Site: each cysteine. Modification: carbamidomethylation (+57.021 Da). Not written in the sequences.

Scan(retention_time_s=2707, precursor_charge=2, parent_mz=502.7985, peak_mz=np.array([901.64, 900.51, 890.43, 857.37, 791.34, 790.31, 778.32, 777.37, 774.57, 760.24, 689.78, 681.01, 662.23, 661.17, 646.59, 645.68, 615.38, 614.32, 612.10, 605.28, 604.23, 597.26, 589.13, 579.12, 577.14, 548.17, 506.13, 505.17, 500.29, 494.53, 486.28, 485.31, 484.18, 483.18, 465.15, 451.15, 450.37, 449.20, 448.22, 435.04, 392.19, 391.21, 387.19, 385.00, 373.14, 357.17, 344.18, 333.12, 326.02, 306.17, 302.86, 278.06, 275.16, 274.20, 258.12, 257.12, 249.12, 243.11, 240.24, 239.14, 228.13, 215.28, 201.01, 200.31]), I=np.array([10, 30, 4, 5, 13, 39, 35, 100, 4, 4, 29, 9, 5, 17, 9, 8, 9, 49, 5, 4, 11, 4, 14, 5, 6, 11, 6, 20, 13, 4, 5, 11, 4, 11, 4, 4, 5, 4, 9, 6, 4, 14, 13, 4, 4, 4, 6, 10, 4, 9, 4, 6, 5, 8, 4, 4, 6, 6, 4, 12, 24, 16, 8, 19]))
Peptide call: NLYNLIVR [99%]
PTMs: none
Elemental formula: C46H77N13O12
Precursor error: +1.0 ppm
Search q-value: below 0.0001
Taxon: Bacillus subtilis
Neutral mass: 1003.582 Da
Peak labels: 228.13 (b2+) | 257.12 (y2-NH3+) | 274.20 (y2+) | 373.14 (b3-H2O+) | 387.19 (y3+) | 391.21 (b3+) | 392.19 (b3+ isotope) | 500.29 (y4+) | 505.17 (b4+) | 506.13 (b4+ isotope) | 597.26 (y5-NH3+) | 614.32 (y5+) | 615.38 (y5+ isotope) | 777.37 (y6+) | 778.32 (y6+ isotope) | 890.43 (y7+)

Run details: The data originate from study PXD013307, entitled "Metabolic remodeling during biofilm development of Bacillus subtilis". organism=Bacillus subtilis subsp. subtilis NCIB 3610 = ATCC 6051 = DSM 10. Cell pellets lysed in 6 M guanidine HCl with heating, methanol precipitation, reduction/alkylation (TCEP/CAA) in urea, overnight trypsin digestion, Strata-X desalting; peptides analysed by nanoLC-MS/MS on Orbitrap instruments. Sample conditions: strain: NCIB 3610; material: pellicle biofilm cells; time: 28 h. The protein sample was treated with trypsin for digestion. The fragmentation method was HCD. Low-resolution MS/MS; allow 0.5 m/z on fragment masses.